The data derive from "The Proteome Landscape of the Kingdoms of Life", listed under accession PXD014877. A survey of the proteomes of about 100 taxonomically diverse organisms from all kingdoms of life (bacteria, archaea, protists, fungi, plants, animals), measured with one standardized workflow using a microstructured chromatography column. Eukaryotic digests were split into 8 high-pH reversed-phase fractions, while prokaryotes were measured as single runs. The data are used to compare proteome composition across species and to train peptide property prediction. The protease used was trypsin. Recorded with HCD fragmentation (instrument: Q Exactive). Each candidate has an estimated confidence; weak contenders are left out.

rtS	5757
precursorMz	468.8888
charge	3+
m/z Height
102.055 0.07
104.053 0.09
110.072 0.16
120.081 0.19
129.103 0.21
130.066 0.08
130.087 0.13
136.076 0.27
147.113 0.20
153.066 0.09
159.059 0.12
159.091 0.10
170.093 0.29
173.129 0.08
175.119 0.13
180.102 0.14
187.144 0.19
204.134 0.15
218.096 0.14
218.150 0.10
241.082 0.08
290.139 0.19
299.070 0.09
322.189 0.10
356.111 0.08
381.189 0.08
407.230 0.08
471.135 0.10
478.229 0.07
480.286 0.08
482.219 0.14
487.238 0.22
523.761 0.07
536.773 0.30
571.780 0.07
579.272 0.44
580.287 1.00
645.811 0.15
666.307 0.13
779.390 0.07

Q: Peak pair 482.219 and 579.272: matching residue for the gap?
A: Difference 97.053, in line with proline (P) (residue mass 97.053).

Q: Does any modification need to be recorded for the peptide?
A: Modified: yes (carbamidomethylation on H5 and carbamidomethylation on C9).

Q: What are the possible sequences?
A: NMSVH[Carbamidomethyl]LSPC[Carbamidomethyl]FR (90%)

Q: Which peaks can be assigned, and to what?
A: 104.053: imm M, 110.072: imm H, 120.081: imm F, 175.119: y1, 218.096: a2, 290.139: y4++, 322.189: y2, 381.189: y6-H2O++, 478.229: y7-H2O++, 482.219: y3, 487.238: y7++, 536.773: y8++, 571.780: y9-NH3++, 579.272: y4, 580.287: y9++, 645.811: y10++, 666.307: y5, 779.390: y6

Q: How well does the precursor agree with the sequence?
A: Using the theoretical m/z of 468.8886, one obtains an error of +0.5 ppm.

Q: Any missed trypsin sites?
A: The peptide contains none.

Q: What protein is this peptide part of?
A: Small ribosomal subunit protein uS17 (RPS11, P62280, Homo sapiens), residues 108 to 118; the same sequence is also encoded elsewhere (other genes: 14).